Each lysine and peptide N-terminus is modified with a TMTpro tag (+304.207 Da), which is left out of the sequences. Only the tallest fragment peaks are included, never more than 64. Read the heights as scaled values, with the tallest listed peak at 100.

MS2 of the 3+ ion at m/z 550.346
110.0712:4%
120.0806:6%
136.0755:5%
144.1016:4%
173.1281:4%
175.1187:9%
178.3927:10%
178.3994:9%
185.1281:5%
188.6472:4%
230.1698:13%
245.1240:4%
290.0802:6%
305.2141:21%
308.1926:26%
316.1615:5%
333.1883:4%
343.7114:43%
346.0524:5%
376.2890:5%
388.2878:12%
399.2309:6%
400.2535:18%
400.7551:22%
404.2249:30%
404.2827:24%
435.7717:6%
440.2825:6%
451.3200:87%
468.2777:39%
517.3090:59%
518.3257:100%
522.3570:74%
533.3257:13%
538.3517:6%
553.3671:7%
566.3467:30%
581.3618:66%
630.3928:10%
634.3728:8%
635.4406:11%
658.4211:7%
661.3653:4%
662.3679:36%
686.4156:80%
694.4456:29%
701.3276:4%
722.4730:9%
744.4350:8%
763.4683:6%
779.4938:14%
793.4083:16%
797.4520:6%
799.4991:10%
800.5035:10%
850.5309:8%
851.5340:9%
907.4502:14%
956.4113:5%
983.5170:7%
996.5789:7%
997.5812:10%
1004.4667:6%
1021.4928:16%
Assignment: VNPAIAGSLAK (prob. 99%)
Modifications: only the fixed ones
Chemical formula: C62[13C]14H131N15[15N]4O20
Monoisotopic mass: 1648.0169 Da
Explained intensity: 40%
Backbone bonds with an ion: 9 of 10
Source protein: Large ribosomal subunit protein uL30m (MRPL33, P20084)
Position in protein: 39-49
Taxon: Saccharomyces cerevisiae
Measured neutral mass: 1648.016 Da
Fragment matches:
| m/z | ion |
|---|---|
| 185.1281 | internal AI |
| 305.2141 | cleaved tag |
| 376.2890 | a1 |
| 404.2827 | b1 |
| 451.3200 | y1 |
| 518.3257 | b2 |
| 522.3570 | y2 |
| 635.4406 | y3 |
| 658.4211 | a4 |
| 686.4156 | b4 |
| 722.4730 | y4 |
| 779.4938 | y5 |
| 799.4991 | b5 |
| 850.5309 | y6 |
| 996.5789 | b8-H2O |

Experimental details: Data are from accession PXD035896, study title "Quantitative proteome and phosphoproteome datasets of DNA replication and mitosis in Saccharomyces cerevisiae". The sample was sourced from Saccharomyces cerevisiae. Recorded for this sample: strain: W303; material: cells; genotype: wild type; medium: YEPD (yeast extract, peptone, glucose); method: TMT isobaric labelling. Proteins were digested with trypsin. The peptide ions were fragmented by HCD.